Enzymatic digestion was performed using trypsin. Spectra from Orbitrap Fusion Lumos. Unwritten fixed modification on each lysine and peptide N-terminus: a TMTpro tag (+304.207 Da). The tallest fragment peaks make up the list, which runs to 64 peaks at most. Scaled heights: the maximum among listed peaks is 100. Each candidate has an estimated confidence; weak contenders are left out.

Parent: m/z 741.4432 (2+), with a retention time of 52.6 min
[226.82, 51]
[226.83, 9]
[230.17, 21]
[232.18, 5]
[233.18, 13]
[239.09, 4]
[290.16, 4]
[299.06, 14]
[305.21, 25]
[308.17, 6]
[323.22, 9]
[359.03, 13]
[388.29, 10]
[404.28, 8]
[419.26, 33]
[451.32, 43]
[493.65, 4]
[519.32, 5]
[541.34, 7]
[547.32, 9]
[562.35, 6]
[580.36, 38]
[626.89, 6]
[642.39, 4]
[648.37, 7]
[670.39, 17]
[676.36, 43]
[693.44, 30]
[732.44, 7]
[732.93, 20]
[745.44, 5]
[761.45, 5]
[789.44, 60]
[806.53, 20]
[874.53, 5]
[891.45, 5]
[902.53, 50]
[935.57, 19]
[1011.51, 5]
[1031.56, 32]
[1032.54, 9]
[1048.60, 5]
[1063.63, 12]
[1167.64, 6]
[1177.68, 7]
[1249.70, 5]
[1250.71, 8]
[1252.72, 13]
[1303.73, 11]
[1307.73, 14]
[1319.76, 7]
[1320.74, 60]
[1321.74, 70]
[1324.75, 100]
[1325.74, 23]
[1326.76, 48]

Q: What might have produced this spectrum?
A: NQELIEK
Match confidence: 99%

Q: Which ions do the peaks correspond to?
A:
| m/z | ion |
|---|---|
| 451.32 | y1 +K |
| 580.36 | y2 +E |
| 693.44 | y3 +I |
| 806.53 | y4 +L |
| 935.57 | y5 +E |
| 1063.63 | y6 +Q |
| 419.26 | b1 +N |
| 547.32 | b2 +Q |
| 676.36 | b3 +E |
| 789.44 | b4 +L |
| 902.53 | b5 +I |
| 1031.56 | b6 +E |
| 562.35 | y2-H2O |
| 519.32 | a2 |
| 648.37 | a3 |
| 761.45 | a4 |
| 874.53 | a5 |
| 732.44 | precursor-H2O 2+ |
| 732.93 | precursor-NH3 2+ |
| 305.21 | cleaved tag |

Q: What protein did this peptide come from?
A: Putative transporter (Bd0489, Q6MQH8), residues 88 to 94.

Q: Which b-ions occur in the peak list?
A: b1, b2, b3, b4, b5 and b6.